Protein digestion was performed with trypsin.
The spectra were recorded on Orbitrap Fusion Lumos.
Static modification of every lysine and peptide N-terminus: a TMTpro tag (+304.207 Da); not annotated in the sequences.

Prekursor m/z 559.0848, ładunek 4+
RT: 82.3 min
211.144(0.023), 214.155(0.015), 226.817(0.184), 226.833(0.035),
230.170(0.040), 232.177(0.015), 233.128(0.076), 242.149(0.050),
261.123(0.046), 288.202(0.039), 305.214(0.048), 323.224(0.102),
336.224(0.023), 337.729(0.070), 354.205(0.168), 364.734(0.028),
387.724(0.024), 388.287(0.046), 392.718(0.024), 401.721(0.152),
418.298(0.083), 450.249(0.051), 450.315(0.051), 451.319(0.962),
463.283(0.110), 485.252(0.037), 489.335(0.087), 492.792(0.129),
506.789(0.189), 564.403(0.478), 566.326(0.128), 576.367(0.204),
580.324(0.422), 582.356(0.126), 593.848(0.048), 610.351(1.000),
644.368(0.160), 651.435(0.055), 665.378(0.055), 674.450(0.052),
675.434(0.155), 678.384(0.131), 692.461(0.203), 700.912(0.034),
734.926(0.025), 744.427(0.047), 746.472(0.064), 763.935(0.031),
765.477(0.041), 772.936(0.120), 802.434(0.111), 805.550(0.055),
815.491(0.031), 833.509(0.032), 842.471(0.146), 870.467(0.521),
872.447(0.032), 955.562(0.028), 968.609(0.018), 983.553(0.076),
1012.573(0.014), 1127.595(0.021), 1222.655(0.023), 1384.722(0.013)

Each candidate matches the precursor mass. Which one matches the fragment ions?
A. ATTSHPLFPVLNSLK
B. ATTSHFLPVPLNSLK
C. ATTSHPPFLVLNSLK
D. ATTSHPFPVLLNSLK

Candidate A.

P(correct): 99%
Annotation:
305.214: whole tag
392.718: b5-H2O++
401.721: b5++
450.249: b6++
451.319: y1
506.789: b7++
564.403: y2
580.324: b8++
651.435: y3
665.378: b4
678.384: b10++
734.926: b11++
765.477: y4
802.434: b5
1012.573: b7